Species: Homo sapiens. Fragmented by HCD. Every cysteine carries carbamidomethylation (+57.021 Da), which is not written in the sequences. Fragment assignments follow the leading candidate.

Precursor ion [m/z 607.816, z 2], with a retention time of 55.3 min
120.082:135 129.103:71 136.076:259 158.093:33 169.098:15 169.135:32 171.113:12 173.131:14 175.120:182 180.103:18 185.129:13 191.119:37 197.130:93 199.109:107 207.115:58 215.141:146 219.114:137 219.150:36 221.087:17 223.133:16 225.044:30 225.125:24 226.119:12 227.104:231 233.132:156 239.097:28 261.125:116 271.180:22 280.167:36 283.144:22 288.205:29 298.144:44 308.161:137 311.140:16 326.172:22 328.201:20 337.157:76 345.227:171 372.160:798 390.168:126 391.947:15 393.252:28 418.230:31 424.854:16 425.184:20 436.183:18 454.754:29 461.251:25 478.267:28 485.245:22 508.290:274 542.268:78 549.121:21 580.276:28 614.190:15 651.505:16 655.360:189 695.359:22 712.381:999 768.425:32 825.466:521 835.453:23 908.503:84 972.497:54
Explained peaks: 175.120 is y1, 288.205 is y2, 345.227 is y3, 508.290 is y4, 655.360 is y5, 712.381 is y6, 825.466 is y7, 972.497 is y8, 390.168 is b3, 158.093 is y1-NH3, 271.180 is y2-NH3, 328.201 is y3-NH3, 695.359 is y6-NH3, 908.503 is y8-CH4SO, 225.125 is b2-H2O, 326.172 is b3-CH4SO, 372.160 is b3-H2O, 485.245 is b4-H2O, 542.268 is b5-H2O, 215.141 is a2, 171.113 is int(LG), 233.132 is int(LM(ox)-CO), 261.125 is int(LM(ox)), 283.144 is int(FY-CO), 311.140 is int(FY), 425.184 is int(GFYG), 120.082 is imm(F), 136.076 is imm(Y)
Leading candidate: ELM(ox)LGFYGIR [firm, 99%]
Mods: oxidation on M3; Elemental formula: C56H87N13O15S; From protein: Opioid growth factor receptor (OGFR, Q9NZT2); Location: 172-181; Species: Homo sapiens; Precursor neutral mass: 1213.617 Da